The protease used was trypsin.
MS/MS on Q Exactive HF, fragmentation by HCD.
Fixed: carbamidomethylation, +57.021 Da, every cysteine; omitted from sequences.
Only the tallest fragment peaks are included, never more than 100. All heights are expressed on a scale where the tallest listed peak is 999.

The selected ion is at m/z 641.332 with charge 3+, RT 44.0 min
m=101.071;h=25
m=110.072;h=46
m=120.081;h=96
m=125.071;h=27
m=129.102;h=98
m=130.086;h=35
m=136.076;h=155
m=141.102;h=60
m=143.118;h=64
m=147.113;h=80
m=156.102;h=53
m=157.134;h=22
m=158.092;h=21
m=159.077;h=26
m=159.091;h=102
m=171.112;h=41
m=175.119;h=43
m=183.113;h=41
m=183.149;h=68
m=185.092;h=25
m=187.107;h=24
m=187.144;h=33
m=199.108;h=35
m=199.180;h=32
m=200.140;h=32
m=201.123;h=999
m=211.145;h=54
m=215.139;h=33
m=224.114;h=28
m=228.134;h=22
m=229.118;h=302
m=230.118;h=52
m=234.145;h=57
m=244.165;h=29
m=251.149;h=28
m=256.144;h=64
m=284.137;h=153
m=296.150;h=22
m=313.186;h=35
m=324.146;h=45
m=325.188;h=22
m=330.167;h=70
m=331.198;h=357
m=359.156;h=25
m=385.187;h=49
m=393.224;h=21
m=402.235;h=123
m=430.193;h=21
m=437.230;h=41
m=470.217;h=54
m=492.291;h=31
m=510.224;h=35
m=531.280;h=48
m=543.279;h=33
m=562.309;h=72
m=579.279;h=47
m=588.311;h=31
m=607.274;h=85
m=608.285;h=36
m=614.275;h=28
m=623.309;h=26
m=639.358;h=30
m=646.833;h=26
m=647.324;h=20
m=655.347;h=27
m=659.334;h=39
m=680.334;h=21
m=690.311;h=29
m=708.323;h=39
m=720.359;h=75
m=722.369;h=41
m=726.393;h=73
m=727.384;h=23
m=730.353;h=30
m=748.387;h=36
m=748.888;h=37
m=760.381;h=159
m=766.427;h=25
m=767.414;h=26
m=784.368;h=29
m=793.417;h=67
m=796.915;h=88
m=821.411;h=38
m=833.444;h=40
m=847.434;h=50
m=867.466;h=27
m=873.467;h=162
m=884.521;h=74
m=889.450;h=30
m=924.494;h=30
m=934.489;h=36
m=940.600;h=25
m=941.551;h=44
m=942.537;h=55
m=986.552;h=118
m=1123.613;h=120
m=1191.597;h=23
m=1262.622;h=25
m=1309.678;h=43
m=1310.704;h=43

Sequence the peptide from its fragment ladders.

The precursor m/z of 641.332 at charge 3+ translates to a neutral mass of 1920.974 Da.

y series, C-terminal residue first, counted from water plus a proton (19.018):
y1 147.113: +128.095 = K
y2 234.145: +87.032 = S
y3 331.198: +97.053 = P
y4 402.235: +71.037 = A
y5 531.280: +129.045 = E
y6 659.334: +128.054 = Q
y7 760.381: +101.047 = T
y8 873.467: +113.086 = L/I
y9 986.552: +113.085 = L/I
y10 1123.613: +137.061 = H
y11 1309.678: +186.065 = W
The last y ion falls 612.30 short of MH+, which corresponds to a stretch that the mass alone does not identify

Reading the b ions from the N-terminus, with a proton (1.007) as the start:
b2 229.118: +228.111 = possibly D + L/I, or E + V, or M + P (order not shown)
b3 330.167: +101.049 = T

b 330.167 plus y 1309.678 differs from the neutral mass plus two protons by 283.14 = possibly P + W (order not shown)

These singly charged ions give only part of the sequence: <228.111>T<283.14>WHLLTQEAPSK. Read L as L or I.

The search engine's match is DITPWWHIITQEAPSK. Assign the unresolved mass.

228.111 Da is DI, whose residues add up to 228.111.
283.14 Da is PW, whose residues add up to 283.132.
Whole peptide: calculated 1920.973 Da, measured 1920.974.

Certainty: firm
Identified fragments: 147.113 -> y1, 234.145 -> y2, 331.198 -> y3, 402.235 -> y4, 531.280 -> y5, 659.334 -> y6, 760.381 -> y7, 873.467 -> y8, 986.552 -> y9, 1123.613 -> y10, 562.309 -> y10^2+, 1309.678 -> y11, 655.347 -> y11^2+, 748.387 -> y12^2+, 796.915 -> y13^2+, 847.434 -> y14^2+, 229.118 -> b2, 330.167 -> b3, 129.102 -> y1-H2O, 130.086 -> y1-NH3, 313.186 -> y3-H2O, 646.833 -> y11-NH3^2+, 201.123 -> a2, 171.112 -> TP-CO internal, 185.092 -> PS internal, 187.144 -> IT-CO internal, 199.108 -> TP internal, 215.139 -> IT internal, 251.149 -> HI internal, 256.144 -> PW-CO internal, 284.137 -> PW internal, 296.150 -> WH-CO internal, 324.146 -> WH internal, 359.156 -> TQE internal, 385.187 -> TPW internal, 430.193 -> TQEA internal, 437.230 -> WHI internal, 470.217 -> PWW internal, 510.224 -> WWH internal, 607.274 -> PWWH internal, 623.309 -> WWHI internal, 720.359 -> PWWHI internal, 833.444 -> PWWHII internal, 101.071 -> immonium Q, 110.072 -> immonium H, 159.091 -> immonium W, 748.888 -> y12^2+ 13C